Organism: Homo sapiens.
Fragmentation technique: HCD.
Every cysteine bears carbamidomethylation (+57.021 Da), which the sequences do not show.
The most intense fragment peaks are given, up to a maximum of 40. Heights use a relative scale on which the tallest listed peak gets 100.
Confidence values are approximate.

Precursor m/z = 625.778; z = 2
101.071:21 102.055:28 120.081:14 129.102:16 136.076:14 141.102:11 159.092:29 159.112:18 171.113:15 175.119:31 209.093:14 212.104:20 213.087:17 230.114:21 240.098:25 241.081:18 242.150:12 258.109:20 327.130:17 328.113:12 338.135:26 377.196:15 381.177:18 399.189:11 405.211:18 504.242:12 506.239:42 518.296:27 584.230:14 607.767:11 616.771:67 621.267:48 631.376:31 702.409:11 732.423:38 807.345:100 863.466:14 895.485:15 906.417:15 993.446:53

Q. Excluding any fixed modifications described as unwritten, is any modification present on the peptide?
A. None to report.

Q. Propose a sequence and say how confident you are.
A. QESVWDEAMR, 99%

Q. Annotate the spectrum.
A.
a1	101.071
immonium E	102.055
immonium W	159.092
y1	175.119
a2	230.114
b2-H2O	240.098
b2-NH3	241.081
b2	258.109
b3-H2O	327.130
b3-NH3	328.113
y3	377.196
y4	506.239
p-H2O^2	616.771
y5	621.267
y6	807.345
y7	906.417
y8	993.446
Likely co-fragmented peptide: EPEYTLLTER (2+), giving y3 405.211, y4 518.296, y5 631.376, y6 732.423, y7 895.485